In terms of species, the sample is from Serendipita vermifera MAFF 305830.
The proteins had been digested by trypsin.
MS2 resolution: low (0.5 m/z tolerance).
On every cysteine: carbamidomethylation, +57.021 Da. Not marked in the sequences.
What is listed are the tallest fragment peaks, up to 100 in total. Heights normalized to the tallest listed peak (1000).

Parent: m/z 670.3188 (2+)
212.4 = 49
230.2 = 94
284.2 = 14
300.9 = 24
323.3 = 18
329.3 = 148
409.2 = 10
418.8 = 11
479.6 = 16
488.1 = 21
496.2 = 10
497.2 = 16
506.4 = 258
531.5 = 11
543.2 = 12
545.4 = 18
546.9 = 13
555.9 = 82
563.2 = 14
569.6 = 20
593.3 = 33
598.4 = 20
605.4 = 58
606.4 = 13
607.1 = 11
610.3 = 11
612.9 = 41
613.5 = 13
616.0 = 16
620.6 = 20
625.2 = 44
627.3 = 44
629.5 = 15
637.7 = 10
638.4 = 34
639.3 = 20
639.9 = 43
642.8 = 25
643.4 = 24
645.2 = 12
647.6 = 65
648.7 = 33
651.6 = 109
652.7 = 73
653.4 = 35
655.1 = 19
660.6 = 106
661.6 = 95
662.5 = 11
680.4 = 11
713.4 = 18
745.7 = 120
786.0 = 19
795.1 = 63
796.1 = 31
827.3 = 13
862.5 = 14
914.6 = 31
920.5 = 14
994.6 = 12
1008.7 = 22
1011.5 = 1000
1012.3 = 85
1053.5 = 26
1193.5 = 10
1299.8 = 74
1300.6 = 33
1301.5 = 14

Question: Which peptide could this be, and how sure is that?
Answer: {"DNVPSFSNFGQK": "99%"}

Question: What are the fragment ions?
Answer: 230.2 b2 | 329.3 b3 | 506.4 y9 2+ | 555.9 y10 2+ | 593.3 y5 | 612.9 y11 2+ | 643.4 b6-NH3 | 660.6 b6 | 914.6 y8 | 1008.7 b9 | 1011.5 y9 | 1012.3 y9 M+1